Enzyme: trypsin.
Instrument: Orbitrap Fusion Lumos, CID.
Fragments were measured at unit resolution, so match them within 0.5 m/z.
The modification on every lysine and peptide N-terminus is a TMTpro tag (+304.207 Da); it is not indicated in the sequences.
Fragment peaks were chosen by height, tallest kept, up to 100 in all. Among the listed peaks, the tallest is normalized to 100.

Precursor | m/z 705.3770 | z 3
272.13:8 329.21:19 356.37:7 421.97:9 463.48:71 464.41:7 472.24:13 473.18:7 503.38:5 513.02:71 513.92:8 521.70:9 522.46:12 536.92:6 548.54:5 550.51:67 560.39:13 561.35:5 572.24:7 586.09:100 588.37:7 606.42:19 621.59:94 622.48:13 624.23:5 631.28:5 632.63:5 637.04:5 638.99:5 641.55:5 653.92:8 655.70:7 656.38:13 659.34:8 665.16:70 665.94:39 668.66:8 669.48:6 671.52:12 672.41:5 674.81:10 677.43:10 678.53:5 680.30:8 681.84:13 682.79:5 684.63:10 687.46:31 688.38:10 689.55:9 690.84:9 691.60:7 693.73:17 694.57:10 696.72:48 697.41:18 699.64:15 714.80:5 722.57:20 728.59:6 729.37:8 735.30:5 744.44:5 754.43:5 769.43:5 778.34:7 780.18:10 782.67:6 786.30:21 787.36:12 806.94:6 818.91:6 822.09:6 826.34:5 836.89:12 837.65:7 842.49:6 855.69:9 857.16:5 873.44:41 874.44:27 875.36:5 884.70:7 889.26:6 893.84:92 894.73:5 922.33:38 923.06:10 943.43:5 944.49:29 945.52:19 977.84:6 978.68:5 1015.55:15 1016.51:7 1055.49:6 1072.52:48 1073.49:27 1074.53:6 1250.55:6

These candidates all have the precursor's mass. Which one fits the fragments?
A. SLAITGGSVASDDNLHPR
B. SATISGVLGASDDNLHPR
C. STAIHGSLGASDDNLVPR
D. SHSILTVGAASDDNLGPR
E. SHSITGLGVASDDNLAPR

Answer: D
b and y ion matches: 6 for A, 7 for B, 5 for C, 27 for D and 4 for E.

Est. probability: 99%
Matched peaks:
586.09,b9 2+
621.59,b10 2+
893.84,b15 2+
665.16,b11 2+
550.51,b8 2+
1072.52,y11
873.44,y8
922.33,b16 2+
944.49,y9
1073.49,y11 isotope
874.44,y8 isotope
786.30,y7
722.57,b12 2+
945.52,y9 isotope
329.21,y3
693.73,y14 2+
1015.55,y10
699.64,parent-H2O 3+
836.89,b14 2+
787.36,y7 isotope
780.18,b13 2+
421.97,b5 2+
272.13,y2
729.37,b4
1016.51,y10 isotope
588.37,a3
1055.49,y11-NH3
842.49,b5
536.92,y11 2+
637.04,y13 2+